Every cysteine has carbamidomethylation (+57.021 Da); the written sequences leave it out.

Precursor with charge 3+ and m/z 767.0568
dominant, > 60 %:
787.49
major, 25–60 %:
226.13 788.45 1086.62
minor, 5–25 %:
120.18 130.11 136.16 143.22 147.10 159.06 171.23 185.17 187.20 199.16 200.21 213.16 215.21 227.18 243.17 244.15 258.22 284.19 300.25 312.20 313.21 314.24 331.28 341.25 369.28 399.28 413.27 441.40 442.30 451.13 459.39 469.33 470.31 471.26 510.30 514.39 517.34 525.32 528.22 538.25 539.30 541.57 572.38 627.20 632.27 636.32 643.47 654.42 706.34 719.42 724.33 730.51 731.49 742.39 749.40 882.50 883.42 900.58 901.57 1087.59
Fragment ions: y(1) at 147.10, y(3) at 331.28, y(4) at 459.39, y(5) at 572.38, y(6) at 643.47, y(7) at 730.51, y(8) at 787.49, y(9) at 900.58, y(11) at 1086.62, b(2) at 244.15, b(3) at 341.25, b(4) at 469.33, b(6) at 742.39, y(1)-NH3 at 130.11, y(2)-NH3 at 243.17, y(4)-NH3 at 442.30, b(2)-H2O at 226.13, b(5)-H2O at 538.25, b(6)-H2O at 724.33, a(3) or y(3)-H2O at 313.21, imm W at 159.06, y(7) M+1 at 731.49, y(8) M+1 at 788.45, y(9) M+1 at 901.57, y(11) M+1 at 1087.59
Shortlist:
1. ENPQSWQETLGEIGSAIQALK [99%]
Mods: none
Monoisotopic mass: 2298.1492 Da
Precursor mass error: -0.3 ppm
Precursor neutral mass: 2298.149 Da

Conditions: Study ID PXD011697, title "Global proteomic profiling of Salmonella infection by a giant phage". The sample: organism: Salmonella enterica serovar Typhimurium; material: cells; medium: M9CA medium with glucose. Digestion of the proteins employed trypsin. The data come from Orbitrap Fusion Lumos. Expect fragment mass errors of up to 0.5 m/z.